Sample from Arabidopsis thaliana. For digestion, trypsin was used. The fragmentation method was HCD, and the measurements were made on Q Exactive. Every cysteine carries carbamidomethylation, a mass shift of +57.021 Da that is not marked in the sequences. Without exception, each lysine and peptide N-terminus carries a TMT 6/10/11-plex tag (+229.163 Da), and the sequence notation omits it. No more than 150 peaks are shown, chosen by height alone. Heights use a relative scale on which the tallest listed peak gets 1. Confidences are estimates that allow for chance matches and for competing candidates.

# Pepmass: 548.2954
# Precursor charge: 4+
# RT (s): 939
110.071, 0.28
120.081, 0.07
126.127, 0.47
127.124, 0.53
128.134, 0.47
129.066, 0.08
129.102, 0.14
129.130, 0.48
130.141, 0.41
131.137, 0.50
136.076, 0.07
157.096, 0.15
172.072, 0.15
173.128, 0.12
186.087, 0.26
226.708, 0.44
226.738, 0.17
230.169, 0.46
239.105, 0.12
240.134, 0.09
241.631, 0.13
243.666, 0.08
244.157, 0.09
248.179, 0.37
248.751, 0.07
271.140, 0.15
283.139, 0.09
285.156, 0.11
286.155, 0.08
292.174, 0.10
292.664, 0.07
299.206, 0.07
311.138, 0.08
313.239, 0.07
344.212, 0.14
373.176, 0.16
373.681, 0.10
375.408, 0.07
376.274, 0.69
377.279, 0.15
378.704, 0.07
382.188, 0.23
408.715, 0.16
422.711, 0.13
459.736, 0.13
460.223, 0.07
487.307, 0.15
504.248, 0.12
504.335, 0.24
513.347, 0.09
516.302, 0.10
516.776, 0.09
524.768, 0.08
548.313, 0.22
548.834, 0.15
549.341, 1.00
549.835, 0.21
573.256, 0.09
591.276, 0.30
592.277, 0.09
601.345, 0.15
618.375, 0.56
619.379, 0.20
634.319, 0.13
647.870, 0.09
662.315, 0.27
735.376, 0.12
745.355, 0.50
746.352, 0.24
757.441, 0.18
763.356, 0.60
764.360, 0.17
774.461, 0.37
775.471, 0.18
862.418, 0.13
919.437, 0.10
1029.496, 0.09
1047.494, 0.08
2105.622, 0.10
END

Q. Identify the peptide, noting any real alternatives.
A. NCSATVGQVGNVGVNQK, 99%

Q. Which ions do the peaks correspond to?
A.
* 376.27 = y1
* 763.36 = b5
* 618.38 = y3
* 127.12 = reporter
* 131.14 = reporter
* 745.36 = b5-H2O
* 129.13 = reporter
* 128.13 = reporter
* 126.13 = reporter
* 230.17 = intact tag
* 130.14 = reporter
* 774.46 = y5
* 591.28 = b3
* 662.32 = b4
* 186.09 = internal-GQ
* 504.34 = y2
* 746.35 = b5-H2O M+1
* 619.38 = y3 M+1
* 757.44 = y5-NH3
* 775.47 = y5 M+1
* 764.36 = b5 M+1
* 377.28 = y1 M+1
* 157.10 = internal-VG
* 487.31 = y2-NH3
* 172.07 = internal-GN
* 601.35 = y3-NH3
* 271.14 = internal-VGN
* 344.21 = b1
* 129.10 = internal-VG-CO
* 862.42 = b6
* 634.32 = a4
* 504.25 = b2
* 285.16 = internal-VGQ
* 919.44 = b7
* 244.16 = y2-NH3++
* 573.26 = b3-H2O
* 592.28 = b3 M+1
* 1029.50 = b8-H2O
* 1047.49 = b8

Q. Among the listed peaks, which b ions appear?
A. b1, b2, b3, b4, b5, b6, b7 and b8.